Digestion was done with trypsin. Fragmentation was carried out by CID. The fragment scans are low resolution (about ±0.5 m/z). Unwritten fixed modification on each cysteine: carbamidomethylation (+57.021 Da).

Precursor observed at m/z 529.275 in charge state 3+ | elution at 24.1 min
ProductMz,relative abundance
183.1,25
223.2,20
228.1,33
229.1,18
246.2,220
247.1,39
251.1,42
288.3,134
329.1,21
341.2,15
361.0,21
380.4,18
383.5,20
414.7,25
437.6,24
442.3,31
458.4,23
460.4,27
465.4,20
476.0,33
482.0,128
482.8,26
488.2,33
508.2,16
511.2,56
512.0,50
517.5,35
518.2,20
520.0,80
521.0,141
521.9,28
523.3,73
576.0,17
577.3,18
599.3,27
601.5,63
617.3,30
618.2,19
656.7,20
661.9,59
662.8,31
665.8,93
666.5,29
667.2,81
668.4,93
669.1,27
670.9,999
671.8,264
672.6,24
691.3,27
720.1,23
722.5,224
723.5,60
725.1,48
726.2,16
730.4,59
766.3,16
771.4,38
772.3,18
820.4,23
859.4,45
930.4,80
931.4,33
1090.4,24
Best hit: HLTSIDVEDSKDVK
Posterior probability: 99%
Elemental formula: C67H112N18O26
Bond coverage: 6 of 13
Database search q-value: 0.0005
Residues whose order the peaks leave open: T3-D6, D9-D12, V13-K14
Labelled peaks: 246.2 [y2], 691.3 [y6], 820.4 [y7], 460.4 [y8²⁺], 668.4 [y12²⁺], 725.1 [y13²⁺], 251.1 [b2], 667.2 [b6], 670.9 [b12²⁺], 228.1 [y2-H2O]